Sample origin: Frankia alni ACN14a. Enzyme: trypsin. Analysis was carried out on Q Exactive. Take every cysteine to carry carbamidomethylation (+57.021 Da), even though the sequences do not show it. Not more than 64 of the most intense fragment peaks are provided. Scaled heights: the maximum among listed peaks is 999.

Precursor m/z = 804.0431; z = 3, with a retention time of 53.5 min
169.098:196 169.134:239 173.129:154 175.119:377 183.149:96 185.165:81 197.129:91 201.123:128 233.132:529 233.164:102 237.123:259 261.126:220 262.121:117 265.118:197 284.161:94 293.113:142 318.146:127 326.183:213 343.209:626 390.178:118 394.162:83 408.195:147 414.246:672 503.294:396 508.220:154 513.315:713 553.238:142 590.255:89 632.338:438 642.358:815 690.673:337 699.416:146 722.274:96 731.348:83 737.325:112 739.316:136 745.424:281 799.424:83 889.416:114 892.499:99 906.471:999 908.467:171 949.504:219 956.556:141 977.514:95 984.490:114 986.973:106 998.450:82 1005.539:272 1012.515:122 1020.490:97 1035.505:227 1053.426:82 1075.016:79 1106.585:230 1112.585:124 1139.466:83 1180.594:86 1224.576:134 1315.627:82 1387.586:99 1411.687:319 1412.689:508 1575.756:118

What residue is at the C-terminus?
R, that is, arginine.

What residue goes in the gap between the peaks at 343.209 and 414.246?
The gap equals 71.037 and corresponds to alanine (A), which has a residue mass of 71.037.

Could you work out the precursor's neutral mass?
From (m/z − 1.00728) × 3 we get 2409.107 Da.

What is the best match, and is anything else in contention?
AGFNYGETTESFTVTYEVAPAR
How sure: secure

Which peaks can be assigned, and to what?
y8 at 906.471; y6 at 642.358; y5 at 513.315; y4 at 414.246; y3 at 343.209; y1 at 175.119; y9 at 1005.539; internal TY-CO at 237.123; y10 at 1106.585; y3-NH3 at 326.183; internal TY at 265.118; internal AP at 169.098; internal TV-CO at 173.129; b5 at 553.238; internal YE at 293.113; internal TV at 201.123; b4 at 390.178; internal FN at 262.121; b13-H2O at 1387.586; b7-NH3 at 722.274; b11-H2O at 1139.466; internal TYE at 394.162; b10-NH3 at 1053.426

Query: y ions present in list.
y1, y3, y4, y5, y6, y8, y9 and y10.

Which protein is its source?
Oxidoreductase,alpha subunit (FRAAL1051, Q0RRU9), residues 244 to 265.

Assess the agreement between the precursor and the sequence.
We calculate m/z 804.0448, so the error is -2.1 ppm.

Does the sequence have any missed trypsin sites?
There are none.